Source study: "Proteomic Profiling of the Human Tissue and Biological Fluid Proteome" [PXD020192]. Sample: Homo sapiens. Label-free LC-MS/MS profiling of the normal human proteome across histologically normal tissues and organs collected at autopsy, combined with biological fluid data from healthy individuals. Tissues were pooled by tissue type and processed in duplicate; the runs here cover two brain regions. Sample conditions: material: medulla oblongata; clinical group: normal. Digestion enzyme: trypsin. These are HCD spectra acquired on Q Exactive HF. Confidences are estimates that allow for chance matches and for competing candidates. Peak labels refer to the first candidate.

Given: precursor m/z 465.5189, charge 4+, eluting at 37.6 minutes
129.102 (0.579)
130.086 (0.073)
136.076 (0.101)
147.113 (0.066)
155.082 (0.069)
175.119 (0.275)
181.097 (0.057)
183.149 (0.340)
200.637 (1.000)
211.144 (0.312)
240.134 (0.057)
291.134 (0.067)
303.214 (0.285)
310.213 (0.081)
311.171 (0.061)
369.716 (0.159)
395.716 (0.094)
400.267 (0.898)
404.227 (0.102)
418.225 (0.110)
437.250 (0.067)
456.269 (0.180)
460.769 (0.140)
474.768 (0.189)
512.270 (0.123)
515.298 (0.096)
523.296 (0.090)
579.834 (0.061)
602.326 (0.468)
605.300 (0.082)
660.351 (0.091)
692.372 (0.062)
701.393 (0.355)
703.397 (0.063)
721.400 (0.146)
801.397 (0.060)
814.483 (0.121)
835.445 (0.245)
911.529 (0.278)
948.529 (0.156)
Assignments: y1 +R (175.119); y6 (701.393); y7 +L (814.483); y8 +P (911.529); y8++ (456.269); b9 (948.529); b9++ (474.768); b10++ +P (523.296); b11++ +L (579.834)
Likeliest peptide: KLAAGHELQPLAIVDQR
Conf.: fair